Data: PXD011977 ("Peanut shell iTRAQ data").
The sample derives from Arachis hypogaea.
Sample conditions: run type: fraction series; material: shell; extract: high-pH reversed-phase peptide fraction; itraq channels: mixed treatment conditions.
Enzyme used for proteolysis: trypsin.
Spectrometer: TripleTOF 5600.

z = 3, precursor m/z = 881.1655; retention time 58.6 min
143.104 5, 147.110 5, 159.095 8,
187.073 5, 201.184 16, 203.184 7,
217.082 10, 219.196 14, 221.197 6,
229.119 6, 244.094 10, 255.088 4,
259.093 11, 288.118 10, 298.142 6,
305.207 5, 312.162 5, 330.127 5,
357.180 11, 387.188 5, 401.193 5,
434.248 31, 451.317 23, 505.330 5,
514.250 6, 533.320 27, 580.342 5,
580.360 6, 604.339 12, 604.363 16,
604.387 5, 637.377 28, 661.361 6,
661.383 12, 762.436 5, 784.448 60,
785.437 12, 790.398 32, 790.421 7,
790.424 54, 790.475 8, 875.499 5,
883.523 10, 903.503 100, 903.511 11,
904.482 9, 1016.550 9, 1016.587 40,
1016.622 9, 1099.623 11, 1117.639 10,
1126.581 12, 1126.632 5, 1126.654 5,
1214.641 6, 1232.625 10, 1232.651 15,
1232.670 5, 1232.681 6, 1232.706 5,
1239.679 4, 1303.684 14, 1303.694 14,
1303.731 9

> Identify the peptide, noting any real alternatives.
(itraq8)-EVAGELITDAVIDQVFGEK(itraq8) [0.99]

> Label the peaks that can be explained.
451.317 is y_1, 580.360 is y_2, 637.377 is y_3, 784.448 is y_4, 883.523 is y_5, 1239.679 is y_8, 434.248 is b_1, 533.320 is b_2, 604.363 is b_3, 661.383 is b_4, 790.424 is b_5, 903.511 is b_6, 1016.587 is b_7, 1117.639 is b_8, 1232.670 is b_9, 1303.694 is b_10, 661.361 is y_9-NH3^2, 1099.623 is b_8-H2O, 1214.641 is b_9-H2O, 505.330 is a_2, 187.073 is GE internal, 217.082 is TD internal, 229.119 is ID internal, 244.094 is DQ internal, 288.118 is TDA internal, 387.188 is TDAV internal

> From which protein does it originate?
DUF1682 family protein (Ahy_B04g069257, A0A444ZCB5), residues 318 to 336.

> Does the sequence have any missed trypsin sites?
Missed cleavages: none.